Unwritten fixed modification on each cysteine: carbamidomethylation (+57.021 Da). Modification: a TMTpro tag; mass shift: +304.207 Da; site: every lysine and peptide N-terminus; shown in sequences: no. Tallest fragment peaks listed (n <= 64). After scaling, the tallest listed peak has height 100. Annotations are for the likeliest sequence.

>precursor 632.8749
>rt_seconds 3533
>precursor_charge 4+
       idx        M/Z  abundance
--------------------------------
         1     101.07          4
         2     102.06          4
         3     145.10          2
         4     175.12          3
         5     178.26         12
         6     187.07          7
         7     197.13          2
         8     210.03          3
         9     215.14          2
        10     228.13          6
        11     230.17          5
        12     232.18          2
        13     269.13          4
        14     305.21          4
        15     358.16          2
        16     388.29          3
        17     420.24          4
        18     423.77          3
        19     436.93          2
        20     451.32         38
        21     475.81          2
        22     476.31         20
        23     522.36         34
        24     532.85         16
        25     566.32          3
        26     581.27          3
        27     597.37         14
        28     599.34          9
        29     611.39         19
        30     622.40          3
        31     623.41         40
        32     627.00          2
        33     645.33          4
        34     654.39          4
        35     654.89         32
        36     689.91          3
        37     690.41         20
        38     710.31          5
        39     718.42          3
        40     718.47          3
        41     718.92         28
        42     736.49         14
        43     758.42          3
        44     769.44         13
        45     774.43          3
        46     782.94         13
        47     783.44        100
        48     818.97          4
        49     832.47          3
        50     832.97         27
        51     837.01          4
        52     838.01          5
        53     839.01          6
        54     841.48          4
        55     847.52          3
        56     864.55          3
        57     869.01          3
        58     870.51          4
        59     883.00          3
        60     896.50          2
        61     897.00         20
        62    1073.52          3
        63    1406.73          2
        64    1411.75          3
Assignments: 101.07 (imm. Q), 102.06 (imm. E), 187.07 (internal-DA), 197.13 (internal-LT-18), 215.14 (internal-LT), 228.13 (internal-VQ), 305.21 (cleaved tag), 358.16 (internal-LED), 420.24 (b1), 423.77 (y5-18^2+), 451.32 (y1), 476.31 (b3^2+), 522.36 (y2), 532.85 (b4^2+), 597.37 (b5^2+), 623.41 (y3), 654.89 (b6^2+), 690.41 (b7^2+), 718.92 (b8^2+), 736.49 (y4), 774.43 (b9-18^2+), 783.44 (b9^2+), 832.97 (b10^2+), 847.52 (y5-17), 864.55 (y5), 897.00 (b11^2+)
Match: DVKLEDAGEVQLTAK, probability 99%
Modified residues: only the fixed ones; Monoisotopic mass: 2527.4679 Da; Explained intensity: 72%; Cleavages seen: 13 of 14; Protein: Titin (Ttn, A2ASS6); Residues: 14045-14059; Measured neutral mass: 2527.470 Da

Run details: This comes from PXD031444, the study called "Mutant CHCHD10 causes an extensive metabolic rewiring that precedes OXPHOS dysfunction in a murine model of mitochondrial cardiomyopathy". The sample under study is from Mus musculus. Experimental condition: material: heart. The proteins were cleaved with trypsin. MS/MS on Orbitrap Fusion Lumos, fragmentation by HCD.